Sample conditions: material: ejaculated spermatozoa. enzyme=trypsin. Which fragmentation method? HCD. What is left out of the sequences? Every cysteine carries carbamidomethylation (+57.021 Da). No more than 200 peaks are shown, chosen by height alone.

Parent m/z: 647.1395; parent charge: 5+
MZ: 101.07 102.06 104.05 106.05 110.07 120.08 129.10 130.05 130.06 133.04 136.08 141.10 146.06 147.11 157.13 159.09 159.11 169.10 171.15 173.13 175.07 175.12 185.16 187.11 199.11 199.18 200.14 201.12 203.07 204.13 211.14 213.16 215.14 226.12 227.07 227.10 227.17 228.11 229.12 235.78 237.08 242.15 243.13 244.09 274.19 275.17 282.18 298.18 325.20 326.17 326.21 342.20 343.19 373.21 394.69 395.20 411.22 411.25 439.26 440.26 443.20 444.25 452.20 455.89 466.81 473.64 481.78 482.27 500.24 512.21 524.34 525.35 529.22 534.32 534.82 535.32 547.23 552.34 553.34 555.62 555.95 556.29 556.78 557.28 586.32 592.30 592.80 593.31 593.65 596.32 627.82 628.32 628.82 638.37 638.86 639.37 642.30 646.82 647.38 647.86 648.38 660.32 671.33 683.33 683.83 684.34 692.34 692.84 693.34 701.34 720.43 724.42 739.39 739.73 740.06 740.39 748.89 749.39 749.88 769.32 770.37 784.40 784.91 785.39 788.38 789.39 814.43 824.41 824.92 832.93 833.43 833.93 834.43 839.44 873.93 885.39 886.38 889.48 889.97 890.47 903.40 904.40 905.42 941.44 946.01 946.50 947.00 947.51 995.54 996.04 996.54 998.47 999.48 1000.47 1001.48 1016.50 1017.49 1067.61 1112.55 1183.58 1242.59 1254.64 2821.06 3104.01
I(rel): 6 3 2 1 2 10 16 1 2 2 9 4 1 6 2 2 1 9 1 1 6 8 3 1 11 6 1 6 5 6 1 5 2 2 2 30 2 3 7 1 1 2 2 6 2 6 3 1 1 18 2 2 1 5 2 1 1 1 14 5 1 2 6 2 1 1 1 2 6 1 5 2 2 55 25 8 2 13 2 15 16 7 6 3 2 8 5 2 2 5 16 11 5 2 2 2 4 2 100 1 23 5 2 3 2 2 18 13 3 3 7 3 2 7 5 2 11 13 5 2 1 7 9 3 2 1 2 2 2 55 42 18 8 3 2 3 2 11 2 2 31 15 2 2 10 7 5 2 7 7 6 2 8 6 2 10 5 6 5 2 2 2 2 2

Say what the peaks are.
y1 175.12 | y2 274.19 | y5 596.32 | y6 724.42 | y6^3 242.15 | y7 839.44 | y8 999.48 | y8^2 500.24 | y9 1112.55 | y9^2 556.78 | y10 1183.58 | y10^2 592.30 | y11 1254.64 | y11^2 627.82 | y12^2 692.34 | y13^2 748.89 | y14^2 784.40 | y15^3 555.62 | y16^2 889.48 | y17^2 946.01 | y18^2 995.54 | y20^3 739.39 | b2 203.07 | b5 547.23 | b6 660.32 | b7 788.38 | b7^2 394.69 | b8 903.40 | b8^2 452.20 | b9 1016.50 | b11 1242.59 | b12^2 671.33 | b15^2 832.93 | y7-18^2 411.22 | y12-18^2 683.33 | y15-17^2 824.41 | b5-18 529.22 | b6-18 642.30 | b7-18 770.37 | b8-18 885.39 | b8-17 886.38 | b8-18^2 443.20 | b9-18 998.47 | a2 175.07 | int PA-28 141.10 | int PA 169.10 | int VL-28 185.16 | int PE-28 199.11 | int LL-28 199.18 | int DL-28 201.12 | int LP 211.14 | int VL 213.16 | int TI 215.14 | int PE 227.10 | int LL 227.17 | int DL 229.12 | int LE 243.13 | int QD 244.09 | int LPA 282.18 | int DLP 326.17 | int EVL 342.20 | int LPEV 439.26 | Q immonium 101.07 | E immonium 102.06 | H immonium 110.07 | C(cam) immonium 133.04 | int PE isotope 228.11 | int LPEV isotope 440.26 | y15^3 isotope 555.95 | y15^3 2nd isotope 556.29 | y9^2 isotope 557.28 | y10^2 isotope 592.80 | y11^2 isotope 628.32 | y11^2 2nd isotope 628.82 | y12-18^2 isotope 683.83 | y12-18^2 2nd isotope 684.34 | y12^2 isotope 692.84 | y12^2 2nd isotope 693.34 | y13^2 isotope 749.39 | y13^2 2nd isotope 749.88 | b15^2 isotope 833.43 | b15^2 2nd isotope 833.93 | b15^2 3rd isotope 834.43 | b8 isotope 904.40 | y18^2 isotope 996.04 | y18^2 2nd isotope 996.54

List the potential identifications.
DSDKTIQDLPEVLLPALEAALCDKNAHVR - 0.99